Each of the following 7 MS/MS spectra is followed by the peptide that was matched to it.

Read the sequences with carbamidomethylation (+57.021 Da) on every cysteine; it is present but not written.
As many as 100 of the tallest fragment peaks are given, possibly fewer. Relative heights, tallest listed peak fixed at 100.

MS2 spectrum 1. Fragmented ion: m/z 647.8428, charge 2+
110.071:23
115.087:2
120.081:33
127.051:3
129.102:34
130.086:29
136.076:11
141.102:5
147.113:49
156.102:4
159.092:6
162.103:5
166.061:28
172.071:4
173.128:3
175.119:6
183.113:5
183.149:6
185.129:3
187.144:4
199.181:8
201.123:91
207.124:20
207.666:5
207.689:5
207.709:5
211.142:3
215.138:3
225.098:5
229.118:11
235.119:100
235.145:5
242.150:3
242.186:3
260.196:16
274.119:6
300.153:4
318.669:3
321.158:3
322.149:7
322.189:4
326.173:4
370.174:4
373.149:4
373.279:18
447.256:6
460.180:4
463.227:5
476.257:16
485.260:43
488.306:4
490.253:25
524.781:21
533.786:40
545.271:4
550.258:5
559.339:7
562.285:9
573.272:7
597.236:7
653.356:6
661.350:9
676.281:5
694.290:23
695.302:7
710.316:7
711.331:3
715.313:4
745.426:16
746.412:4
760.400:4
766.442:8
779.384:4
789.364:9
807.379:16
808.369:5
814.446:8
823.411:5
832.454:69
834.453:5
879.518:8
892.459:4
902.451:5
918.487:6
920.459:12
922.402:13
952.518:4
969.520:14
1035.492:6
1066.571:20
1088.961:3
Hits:
1) DIPHSWADLLK, 99%
Peaks accounted for:
110.07 → H immonium
129.10 → y1-H2O
130.09 → y1-NH3
147.11 → y1
159.09 → W immonium
183.15 → internal IP-CO
201.12 → a2
207.12 → internal PH-CO
211.14 → internal IP
225.10 → internal HS
229.12 → b2
235.12 → internal PH
242.19 → y2-H2O
260.20 → y2
274.12 → internal SW
300.15 → internal ADL
322.15 → internal PHS
326.17 → b3
373.15 → internal WAD
373.28 → y3
460.18 → internal SWAD
463.23 → b4
476.26 → y8-H2O^2
485.26 → y8^2
488.31 → y4
524.78 → y9-H2O^2
533.79 → y9^2
550.26 → b5
559.34 → y5
694.29 → internal PHSWAD
745.43 → y6
779.38 → a7
789.36 → b7-H2O
807.38 → b7
814.45 → y7-H2O
832.45 → y7
922.40 → b8
969.52 → y8
1035.49 → b9
1066.57 → y9

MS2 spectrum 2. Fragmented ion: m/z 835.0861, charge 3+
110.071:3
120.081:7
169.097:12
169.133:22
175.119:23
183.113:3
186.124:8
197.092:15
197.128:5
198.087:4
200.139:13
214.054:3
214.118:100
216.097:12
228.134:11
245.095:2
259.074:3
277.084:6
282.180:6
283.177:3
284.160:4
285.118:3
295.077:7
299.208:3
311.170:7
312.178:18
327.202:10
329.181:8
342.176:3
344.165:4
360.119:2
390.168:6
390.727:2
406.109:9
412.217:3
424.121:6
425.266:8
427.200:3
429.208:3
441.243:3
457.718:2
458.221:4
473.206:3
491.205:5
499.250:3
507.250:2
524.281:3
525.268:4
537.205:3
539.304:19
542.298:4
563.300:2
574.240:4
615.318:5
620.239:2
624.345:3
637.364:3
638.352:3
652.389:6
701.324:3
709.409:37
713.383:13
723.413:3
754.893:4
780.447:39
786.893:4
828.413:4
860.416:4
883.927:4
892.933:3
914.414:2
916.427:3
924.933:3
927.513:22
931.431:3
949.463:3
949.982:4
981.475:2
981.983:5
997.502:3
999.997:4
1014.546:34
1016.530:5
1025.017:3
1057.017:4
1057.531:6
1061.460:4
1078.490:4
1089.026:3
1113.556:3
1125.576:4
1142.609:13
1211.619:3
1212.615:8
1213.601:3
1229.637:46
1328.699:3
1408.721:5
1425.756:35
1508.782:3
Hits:
1) VNINTLEM[Oxidation]M[Oxidation]PVSQSFAGLNIHR, 99%
Peaks accounted for:
110.07 → H immonium
120.08 → F immonium
169.13 → internal PV-CO
175.12 → y1
186.12 → a2
197.09 → b2-NH3
197.13 → internal PV
198.09 → internal NT-H2O
200.14 → internal NI-CO
214.12 → b2
216.10 → internal NT
228.13 → internal NI
245.10 → internal M[Oxidation]P
259.07 → internal EM[Oxidation]-H2O
277.08 → internal EM[Oxidation]
284.16 → internal PVS
295.08 → internal M[Oxidation]M[Oxidation]
299.21 → a3
311.17 → internal INT-H2O
312.18 → y2
327.20 → b3
329.18 → internal INT
342.18 → internal NIN
344.17 → internal M[Oxidation]PV
390.17 → internal LEM[Oxidation]
390.73 → y7^2
406.11 → internal EM[Oxidation]M[Oxidation]-H2O
412.22 → internal PVSQ
424.12 → internal EM[Oxidation]M[Oxidation]
441.24 → b4
458.22 → internal NTLE
499.25 → internal PVSQS
524.28 → b5-H2O
525.27 → b5-NH3
537.21 → internal LEM[Oxidation]M[Oxidation]
539.30 → y4
542.30 → b5
615.32 → y11^2
637.36 → b6-H2O
638.35 → b6-NH3
652.39 → y5
709.41 → y6
713.38 → y13^2
780.45 → y7
786.89 → y14^2
828.41 → y15-CH4SO^2
860.42 → y15^2
892.93 → y16-CH4SO^2
916.43 → y16-NH3^2
924.93 → y16^2
927.51 → y8
981.48 → y17^2
981.98 → y17^2 M+1
1014.55 → y9
1061.46 → b9-NH3
1078.49 → b9
1089.03 → y19^2
1125.58 → y10-NH3
1142.61 → y10
1211.62 → y11-H2O
1212.62 → y11-NH3
1229.64 → y11
1328.70 → y12
1408.72 → y13-NH3
1425.76 → y13

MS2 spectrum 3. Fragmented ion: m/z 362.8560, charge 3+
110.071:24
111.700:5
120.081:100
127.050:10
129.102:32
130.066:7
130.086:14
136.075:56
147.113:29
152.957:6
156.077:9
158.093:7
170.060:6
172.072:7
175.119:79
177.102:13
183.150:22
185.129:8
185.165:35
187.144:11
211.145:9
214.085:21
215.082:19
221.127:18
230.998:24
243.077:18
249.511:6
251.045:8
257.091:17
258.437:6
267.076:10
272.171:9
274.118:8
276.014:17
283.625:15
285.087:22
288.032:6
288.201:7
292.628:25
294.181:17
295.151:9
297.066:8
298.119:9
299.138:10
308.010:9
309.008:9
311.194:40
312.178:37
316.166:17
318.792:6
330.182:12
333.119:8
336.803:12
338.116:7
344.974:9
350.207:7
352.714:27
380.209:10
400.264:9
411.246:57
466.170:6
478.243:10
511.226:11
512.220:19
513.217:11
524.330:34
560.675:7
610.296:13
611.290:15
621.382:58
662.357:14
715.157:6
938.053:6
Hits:
1) NGFM[Oxidation]PLVHR, 99%
Peaks accounted for:
110.07 → H immonium
120.08 → F immonium
158.09 → y1-NH3
172.07 → b2
175.12 → y1
295.15 → y2-NH3
311.19 → y5^2
312.18 → y2
411.25 → y3
466.17 → b4
478.24 → y8-NH3^2
524.33 → y4
621.38 → y5

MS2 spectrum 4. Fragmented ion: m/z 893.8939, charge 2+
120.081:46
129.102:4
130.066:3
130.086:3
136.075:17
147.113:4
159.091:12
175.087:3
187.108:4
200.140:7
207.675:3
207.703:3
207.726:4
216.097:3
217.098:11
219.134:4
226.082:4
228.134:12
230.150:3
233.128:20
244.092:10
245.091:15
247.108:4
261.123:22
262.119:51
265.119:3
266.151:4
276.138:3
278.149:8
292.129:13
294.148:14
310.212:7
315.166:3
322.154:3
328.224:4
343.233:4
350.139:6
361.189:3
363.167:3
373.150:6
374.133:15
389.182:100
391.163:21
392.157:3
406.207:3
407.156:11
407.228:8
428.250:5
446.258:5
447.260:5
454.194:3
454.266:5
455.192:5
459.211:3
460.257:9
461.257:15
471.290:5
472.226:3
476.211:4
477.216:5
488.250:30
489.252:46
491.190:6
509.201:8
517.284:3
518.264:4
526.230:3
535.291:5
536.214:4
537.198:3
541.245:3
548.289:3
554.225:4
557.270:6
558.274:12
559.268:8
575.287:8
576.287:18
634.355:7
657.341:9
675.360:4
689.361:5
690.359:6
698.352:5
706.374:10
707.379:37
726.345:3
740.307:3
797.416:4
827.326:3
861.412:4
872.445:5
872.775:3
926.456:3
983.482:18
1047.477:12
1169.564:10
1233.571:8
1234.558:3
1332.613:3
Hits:
1) FNEYWGEYYQIM[Oxidation]K, 99%
Peaks accounted for:
120.08 → F immonium
129.10 → y1-H2O
130.09 → y1-NH3
136.08 → Y immonium
147.11 → y1
159.09 → W immonium
230.15 → y2-CH4SO
245.09 → b2-NH3
262.12 → b2
276.14 → y2-H2O
294.15 → y2
343.23 → y3-CH4SO
363.17 → a3
373.15 → b3-H2O
374.13 → b3-NH3
391.16 → b3
407.16 → internal NEY
407.23 → y3
455.19 → internal YYQ
471.29 → y4-CH4SO
518.26 → y4-NH3
526.23 → a4
535.29 → y4
536.21 → b4-H2O
537.20 → b4-NH3
554.23 → b4
634.36 → y5-CH4SO
698.35 → y5
740.31 → b5
797.42 → y6-CH4SO
861.41 → y6
926.46 → y7-CH4SO
983.48 → y8-CH4SO
1047.48 → y8
1169.56 → y9-CH4SO
1233.57 → y9

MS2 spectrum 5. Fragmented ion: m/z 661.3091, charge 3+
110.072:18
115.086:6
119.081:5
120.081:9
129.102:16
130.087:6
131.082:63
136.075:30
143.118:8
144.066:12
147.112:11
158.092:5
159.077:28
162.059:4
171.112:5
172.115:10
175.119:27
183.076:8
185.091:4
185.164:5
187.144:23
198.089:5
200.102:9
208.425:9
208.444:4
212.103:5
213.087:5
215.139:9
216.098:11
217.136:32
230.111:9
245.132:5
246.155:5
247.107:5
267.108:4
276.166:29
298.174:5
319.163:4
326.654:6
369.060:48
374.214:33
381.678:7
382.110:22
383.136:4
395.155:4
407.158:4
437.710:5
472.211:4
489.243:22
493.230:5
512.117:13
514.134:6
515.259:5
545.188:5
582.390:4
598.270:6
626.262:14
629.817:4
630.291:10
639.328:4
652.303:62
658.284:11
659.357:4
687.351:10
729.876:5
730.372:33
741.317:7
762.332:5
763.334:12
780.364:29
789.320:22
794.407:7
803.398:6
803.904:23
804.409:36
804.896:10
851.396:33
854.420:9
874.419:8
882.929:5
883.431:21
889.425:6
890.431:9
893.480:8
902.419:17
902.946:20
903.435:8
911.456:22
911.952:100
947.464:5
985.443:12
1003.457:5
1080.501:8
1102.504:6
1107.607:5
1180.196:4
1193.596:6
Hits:
1) MLDEHYITQAQYDQAR, 99%
Peaks accounted for:
110.07 → H immonium
136.08 → Y immonium
158.09 → y1-NH3
175.12 → y1
217.14 → a2
245.13 → b2
246.16 → y2
326.65 → y5^2
374.21 → y3
381.68 → y6-H2O^2
407.16 → internal QYD
472.21 → y4-NH3
489.24 → y4
493.23 → b8-H2O^2
515.26 → internal HYIT
598.27 → a5
626.26 → b5
652.30 → y5
763.33 → y6-NH3
780.36 → y6
789.32 → b6
851.40 → y7
874.42 → a7
902.42 → b7
985.44 → b8-H2O
1003.46 → b8
1080.50 → y9
1193.60 → y10

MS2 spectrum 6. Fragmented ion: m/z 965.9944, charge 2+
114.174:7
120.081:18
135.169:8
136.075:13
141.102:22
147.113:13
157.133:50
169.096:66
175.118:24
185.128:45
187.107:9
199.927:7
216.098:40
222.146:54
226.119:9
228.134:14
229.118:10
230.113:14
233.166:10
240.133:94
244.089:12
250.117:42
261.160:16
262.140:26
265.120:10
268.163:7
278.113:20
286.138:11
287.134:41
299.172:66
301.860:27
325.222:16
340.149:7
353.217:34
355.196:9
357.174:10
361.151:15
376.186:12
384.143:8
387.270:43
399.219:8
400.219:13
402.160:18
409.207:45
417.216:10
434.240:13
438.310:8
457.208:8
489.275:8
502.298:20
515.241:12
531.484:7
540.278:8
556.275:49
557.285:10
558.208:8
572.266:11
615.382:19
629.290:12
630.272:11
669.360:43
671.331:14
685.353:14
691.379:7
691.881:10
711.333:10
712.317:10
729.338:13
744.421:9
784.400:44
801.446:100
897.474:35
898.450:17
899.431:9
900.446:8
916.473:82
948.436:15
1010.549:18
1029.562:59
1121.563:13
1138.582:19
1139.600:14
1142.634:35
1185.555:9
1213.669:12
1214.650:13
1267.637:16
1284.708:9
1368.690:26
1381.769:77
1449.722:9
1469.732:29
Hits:
1) ALNYTTEQILDLFFDK, 98%
Peaks accounted for:
120.08 → F immonium
136.08 → Y immonium
147.11 → y1
157.13 → a2
185.13 → b2
262.14 → y2
299.17 → b3
376.19 → internal DLF
409.21 → y3
556.28 → y4
669.36 → y5
784.40 → y6
897.47 → y7
1010.55 → y8
1267.64 → y10
1368.69 → y11
1469.73 → y12

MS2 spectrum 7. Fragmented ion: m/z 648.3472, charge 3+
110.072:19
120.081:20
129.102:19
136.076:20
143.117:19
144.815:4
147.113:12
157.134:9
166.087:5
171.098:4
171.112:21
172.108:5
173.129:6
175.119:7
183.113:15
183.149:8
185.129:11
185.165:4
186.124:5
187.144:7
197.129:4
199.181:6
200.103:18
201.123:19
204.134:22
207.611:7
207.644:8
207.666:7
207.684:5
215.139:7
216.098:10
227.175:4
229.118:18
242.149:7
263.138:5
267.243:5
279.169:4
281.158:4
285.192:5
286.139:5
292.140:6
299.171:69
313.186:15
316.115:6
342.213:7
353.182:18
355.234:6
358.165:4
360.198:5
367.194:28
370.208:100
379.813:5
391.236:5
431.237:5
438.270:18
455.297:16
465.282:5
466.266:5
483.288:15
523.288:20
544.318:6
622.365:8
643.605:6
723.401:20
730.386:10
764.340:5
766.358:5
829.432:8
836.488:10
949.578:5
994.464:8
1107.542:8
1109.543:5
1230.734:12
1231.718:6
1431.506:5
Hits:
1) LDEAM[Oxidation]HPLALLTVGVYGK, 99%
Peaks accounted for:
110.07 → H immonium
129.10 → y1-H2O
136.08 → Y immonium
147.11 → y1
186.12 → y2-H2O
201.12 → a2
204.13 → y2
229.12 → b2
316.12 → internal DEA
358.17 → b3
367.19 → y3
466.27 → y4
523.29 → y5
622.37 → y6
723.40 → y7
730.39 → b14-H2O^2
836.49 → y8
949.58 → y9
994.46 → b9
1107.54 → b10
1230.73 → y12

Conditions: Peptides were produced with trypsin as the protease. Acquired on Q Exactive with HCD.